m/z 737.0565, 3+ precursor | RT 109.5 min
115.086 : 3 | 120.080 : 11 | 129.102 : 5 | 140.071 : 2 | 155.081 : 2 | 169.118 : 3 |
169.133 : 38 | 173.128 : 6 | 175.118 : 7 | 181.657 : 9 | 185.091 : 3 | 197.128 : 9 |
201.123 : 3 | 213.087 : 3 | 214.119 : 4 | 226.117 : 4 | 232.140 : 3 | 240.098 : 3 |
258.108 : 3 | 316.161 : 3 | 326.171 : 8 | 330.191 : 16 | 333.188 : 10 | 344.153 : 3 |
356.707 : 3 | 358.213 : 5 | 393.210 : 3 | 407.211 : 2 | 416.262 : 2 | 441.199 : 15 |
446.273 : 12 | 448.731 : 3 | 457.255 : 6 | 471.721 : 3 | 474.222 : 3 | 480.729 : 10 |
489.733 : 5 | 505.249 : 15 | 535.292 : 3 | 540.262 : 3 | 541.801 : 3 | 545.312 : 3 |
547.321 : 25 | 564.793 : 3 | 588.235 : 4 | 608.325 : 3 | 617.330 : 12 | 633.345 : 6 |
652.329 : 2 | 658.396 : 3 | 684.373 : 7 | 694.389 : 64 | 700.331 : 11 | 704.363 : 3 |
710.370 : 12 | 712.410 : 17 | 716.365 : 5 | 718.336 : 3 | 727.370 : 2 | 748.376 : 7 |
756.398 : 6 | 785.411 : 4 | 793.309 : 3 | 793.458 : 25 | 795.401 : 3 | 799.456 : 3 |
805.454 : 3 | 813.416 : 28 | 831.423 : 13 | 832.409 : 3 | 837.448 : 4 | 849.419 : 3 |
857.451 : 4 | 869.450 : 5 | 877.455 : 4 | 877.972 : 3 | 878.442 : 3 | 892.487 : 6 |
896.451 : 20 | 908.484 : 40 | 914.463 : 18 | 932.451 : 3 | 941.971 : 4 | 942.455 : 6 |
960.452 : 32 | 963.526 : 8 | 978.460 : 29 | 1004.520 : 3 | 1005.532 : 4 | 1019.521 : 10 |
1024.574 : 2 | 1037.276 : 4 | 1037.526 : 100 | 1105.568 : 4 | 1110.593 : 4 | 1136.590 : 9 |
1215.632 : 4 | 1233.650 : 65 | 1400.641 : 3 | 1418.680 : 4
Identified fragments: [(175.118, "y1+ +R"), (416.262, "y3+ +LQ"), (756.398, "y6+ +PQD"), (857.451, "y7+ +T"), (1004.520, "y8+ +F"), (1105.568, "y9+ +T"), (785.411, "y13++"), (877.455, "y15++ +AL"), (941.971, "y16++ +E"), (214.119, "b3+ +AAA"), (727.370, "y12-NH3++"), (831.423, "b16-NH3++"), (115.086, "a2+"), (120.080, "Imm-F")]
Top hit: AAALEALVDLHTFTPQDLQR - high, 90%
Modified residues: none | Share of listed intensity explained: 7% | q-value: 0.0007 | Source protein: Conserved protein (Rv3038c, I6YAZ1) | Location: 227-246 | Protein's organism: Mycobacterium tuberculosis | Measured neutral mass: 2208.148 Da | Residues whose order the peaks leave open: A6-L7, V8-H11, P15-D17, L18-Q19

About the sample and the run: The sample material stems from Mycobacterium tuberculosis H37Rv. Protein cleavage by trypsin. Acquisition instrument: Orbitrap Eclipse.